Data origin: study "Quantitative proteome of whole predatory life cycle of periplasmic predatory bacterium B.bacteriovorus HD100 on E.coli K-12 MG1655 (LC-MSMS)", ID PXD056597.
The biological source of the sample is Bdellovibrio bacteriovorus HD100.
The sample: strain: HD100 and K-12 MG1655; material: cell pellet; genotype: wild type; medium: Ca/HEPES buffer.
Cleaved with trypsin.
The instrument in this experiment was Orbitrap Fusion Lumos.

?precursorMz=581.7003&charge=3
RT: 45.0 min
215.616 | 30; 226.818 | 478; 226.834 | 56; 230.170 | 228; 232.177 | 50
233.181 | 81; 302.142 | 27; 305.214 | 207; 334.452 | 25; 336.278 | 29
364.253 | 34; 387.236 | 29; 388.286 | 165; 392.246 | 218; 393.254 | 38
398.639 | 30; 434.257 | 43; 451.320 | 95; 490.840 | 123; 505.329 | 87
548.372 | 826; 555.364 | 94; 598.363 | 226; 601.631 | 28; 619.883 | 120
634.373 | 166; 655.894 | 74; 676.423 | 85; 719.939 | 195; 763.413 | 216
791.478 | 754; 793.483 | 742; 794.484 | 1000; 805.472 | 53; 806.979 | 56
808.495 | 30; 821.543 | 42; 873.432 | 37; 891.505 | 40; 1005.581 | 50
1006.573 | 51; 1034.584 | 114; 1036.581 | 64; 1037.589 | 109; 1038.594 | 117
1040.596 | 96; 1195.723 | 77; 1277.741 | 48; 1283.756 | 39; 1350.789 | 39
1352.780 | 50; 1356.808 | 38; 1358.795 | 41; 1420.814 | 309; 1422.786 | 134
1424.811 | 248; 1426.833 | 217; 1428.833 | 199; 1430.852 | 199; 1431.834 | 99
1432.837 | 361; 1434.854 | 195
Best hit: [TMTpro]-SIEEK[TMTpro]PK[TMTpro] (prob. 50%); [TMTpro]-SLEEK[TMTpro]PK[TMTpro] (prob. 50%)
These differ only by I and L, which have the same mass.
Measured neutral mass: 1742.079 Da
Interpreted peaks (top candidate): 548.372 [y2]; 598.363 [b5^2]; 392.246 [b1]; 763.413 [b4]; 305.214 [tag ion]; 634.373 [b3]; 490.840 [y3^2]; 619.883 [y5^2]; 451.320 [y1]; 555.364 [y4^2]; 505.329 [b2]; 676.423 [y6^2]; 1195.723 [b5]; 364.253 [a1]